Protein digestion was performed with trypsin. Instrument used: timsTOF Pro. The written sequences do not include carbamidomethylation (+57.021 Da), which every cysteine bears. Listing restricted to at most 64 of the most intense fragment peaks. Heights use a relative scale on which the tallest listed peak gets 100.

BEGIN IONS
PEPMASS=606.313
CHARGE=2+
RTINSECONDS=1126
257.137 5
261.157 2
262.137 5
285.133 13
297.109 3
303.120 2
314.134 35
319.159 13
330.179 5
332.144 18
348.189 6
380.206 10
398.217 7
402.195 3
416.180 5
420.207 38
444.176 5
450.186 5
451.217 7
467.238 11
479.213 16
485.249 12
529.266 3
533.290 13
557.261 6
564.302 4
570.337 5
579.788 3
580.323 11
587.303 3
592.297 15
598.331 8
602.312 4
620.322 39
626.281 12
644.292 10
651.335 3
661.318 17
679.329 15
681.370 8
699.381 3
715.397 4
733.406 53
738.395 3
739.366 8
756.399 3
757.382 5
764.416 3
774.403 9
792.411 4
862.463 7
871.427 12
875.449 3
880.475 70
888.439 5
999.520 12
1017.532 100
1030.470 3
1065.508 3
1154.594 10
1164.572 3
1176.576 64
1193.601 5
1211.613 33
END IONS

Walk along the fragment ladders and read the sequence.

The uncharged mass of the precursor at m/z 606.313 (2+) is 1210.611 Da.

y-ion ladder, read starting at the C-terminus, from H2O plus a proton (19.018):
y2 262.137: +243.119 = possibly D + K, or G + W, or R + S
y3 319.159: +57.022 = G
y4 420.207: +101.048 = T
y5 533.290: +113.083 = L/I
y6 620.322: +87.032 = S
y7 733.406: +113.084 = L/I
y8 880.475: +147.069 = F
y9 1017.532: +137.057 = H
y10 1154.594: +137.062 = H
Intact peptide (MH+) less the final y ion: 57.02 = G

The b series is read from the N-terminus and starts from a proton (1.007):
b? 332.144: +331.137 = a gap, left open
b? 479.213: +147.069 = F
b? 592.297: +113.084 = L/I
b? 679.329: +87.032 = S
b? 792.411: +113.082 = L/I
b? 1065.508: +273.097 = possibly C(+57.02) + L/I, or S + W
Delta mass, final b ion to full peptide (MH+ minus water): 128.10 = K

Given the precursor mass, the b ion at 1065.508 and the y ion at 262.137 break bonds that are 115.02 apart: D

With a calculated mass of 1210.609 Da, GHHFLSITGDK is the matched peptide. These steps cannot tell L from I.

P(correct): 0.99
Fragment assignments: 257.137 int. HF-CO, 261.157 int. FL, 262.137 y2, 285.133 int. HF, 314.134 b3-H2O, 319.159 y3, 330.179 int. FLS-H2O, 332.144 b3, 348.189 int. FLS, 398.217 int. HFL, 402.195 y4-H2O, 420.207 y4, 451.217 a4, 479.213 b4, 485.249 int. HFLS, 533.290 y5, 564.302 a5, 592.297 b5, 602.312 y6-H2O, 620.322 y6, 651.335 a6, 661.318 b6-H2O, 679.329 b6, 715.397 y7-H2O, 733.406 y7, 764.416 a7, 774.403 b7-H2O, 792.411 b7, 862.463 y8-H2O, 875.449 b8-H2O, 880.475 y8, 999.520 y9-H2O, 1017.532 y9, 1065.508 b10, 1154.594 y10, 1211.613 p